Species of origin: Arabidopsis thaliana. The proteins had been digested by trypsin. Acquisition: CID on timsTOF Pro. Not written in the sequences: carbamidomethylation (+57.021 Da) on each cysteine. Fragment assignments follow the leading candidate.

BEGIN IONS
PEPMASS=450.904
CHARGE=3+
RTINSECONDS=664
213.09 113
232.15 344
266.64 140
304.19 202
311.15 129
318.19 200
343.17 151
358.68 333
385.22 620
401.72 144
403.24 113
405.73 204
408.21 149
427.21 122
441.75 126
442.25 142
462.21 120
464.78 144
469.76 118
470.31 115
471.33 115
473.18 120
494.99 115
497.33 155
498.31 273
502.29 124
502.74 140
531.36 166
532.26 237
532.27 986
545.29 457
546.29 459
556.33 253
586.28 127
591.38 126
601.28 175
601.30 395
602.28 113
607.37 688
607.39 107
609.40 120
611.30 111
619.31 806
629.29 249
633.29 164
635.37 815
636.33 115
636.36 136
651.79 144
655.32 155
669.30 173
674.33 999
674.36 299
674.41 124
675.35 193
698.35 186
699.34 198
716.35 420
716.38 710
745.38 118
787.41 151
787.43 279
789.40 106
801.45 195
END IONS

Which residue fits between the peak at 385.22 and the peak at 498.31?
Gap 113.09: leucine or isoleucine (L/I), residue mass 113.08.

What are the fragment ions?
y2 at 232.15, y4 at 532.26, y4 2+ at 266.64, y6 at 716.35, y6 2+ at 358.68, y7 2+ at 427.21, y10 2+ at 619.31, b3 at 385.22, b4 at 498.31, b5 at 635.37, b5 2+ at 318.19, y5-H2O at 601.28, y5-NH3 at 602.28, y6-H2O at 698.35, b7-H2O at 801.45, b7-NH3 2+ at 401.72, b8-H2O 2+ at 469.76, a5 at 607.37

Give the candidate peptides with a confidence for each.
IRDIHPSHYGR (very strong)

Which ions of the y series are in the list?
y2, y4, y6, y7 and y10.